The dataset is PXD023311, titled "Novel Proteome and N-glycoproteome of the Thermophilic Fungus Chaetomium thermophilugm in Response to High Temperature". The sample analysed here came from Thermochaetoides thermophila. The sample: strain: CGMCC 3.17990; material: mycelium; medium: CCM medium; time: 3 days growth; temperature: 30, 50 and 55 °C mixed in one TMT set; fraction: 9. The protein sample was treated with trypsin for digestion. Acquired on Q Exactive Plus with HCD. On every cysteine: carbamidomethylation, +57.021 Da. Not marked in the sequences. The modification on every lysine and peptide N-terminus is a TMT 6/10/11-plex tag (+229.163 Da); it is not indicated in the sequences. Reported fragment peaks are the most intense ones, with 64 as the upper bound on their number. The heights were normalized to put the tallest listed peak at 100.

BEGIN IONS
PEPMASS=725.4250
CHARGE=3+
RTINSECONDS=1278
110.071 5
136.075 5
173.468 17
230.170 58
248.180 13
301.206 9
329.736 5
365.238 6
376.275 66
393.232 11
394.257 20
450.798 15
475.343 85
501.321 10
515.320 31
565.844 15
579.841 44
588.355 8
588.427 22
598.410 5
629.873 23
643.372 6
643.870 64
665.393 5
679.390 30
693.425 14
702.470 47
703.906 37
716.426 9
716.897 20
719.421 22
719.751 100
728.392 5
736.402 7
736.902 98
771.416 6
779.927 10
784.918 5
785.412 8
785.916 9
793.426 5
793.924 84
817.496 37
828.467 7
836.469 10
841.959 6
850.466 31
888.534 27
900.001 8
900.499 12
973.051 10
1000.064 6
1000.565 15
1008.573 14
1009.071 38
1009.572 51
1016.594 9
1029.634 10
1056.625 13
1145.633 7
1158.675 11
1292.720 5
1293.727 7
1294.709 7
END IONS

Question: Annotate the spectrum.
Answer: y1 376.275; y2 475.343; y3 588.427; y4 702.470; y5 817.496; y6 888.534; y7 1016.594; y8 1145.633; b1 301.206; b2 2+ 329.736; b3 2+ 394.257; b4 2+ 450.798; b5 1029.634; b5 2+ 515.320; b6 1158.675; b6 2+ 579.841; b7 2+ 643.870; b8 2+ 679.390; b9 2+ 736.902; b10 2+ 793.924; b11 2+ 850.466; b12 2+ 900.001; b9-NH3 2+ 728.392; b10-H2O 2+ 784.918; b10-NH3 2+ 785.412; b11-NH3 2+ 841.959; p-H2O 3+ 719.421; p-NH3 3+ 719.751; intact tag 230.170; b10-NH3 2+ isotope 785.916; b12 2+ isotope 900.499

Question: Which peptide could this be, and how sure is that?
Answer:
1) AKELEEQADNIVK, probability 99%

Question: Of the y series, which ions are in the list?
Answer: y1, y2, y3, y4, y5, y6, y7 and y8.

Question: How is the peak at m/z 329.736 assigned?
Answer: Assignment for m/z 329.736: b2 2+, i.e. the first 2 residues (AK), charge 2+.

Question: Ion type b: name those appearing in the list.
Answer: b1, b2, b3, b4, b5, b6, b7, b8, b9, b10, b11 and b12.

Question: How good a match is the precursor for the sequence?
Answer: m/z (calc) = 725.4260; error = -1.4 ppm.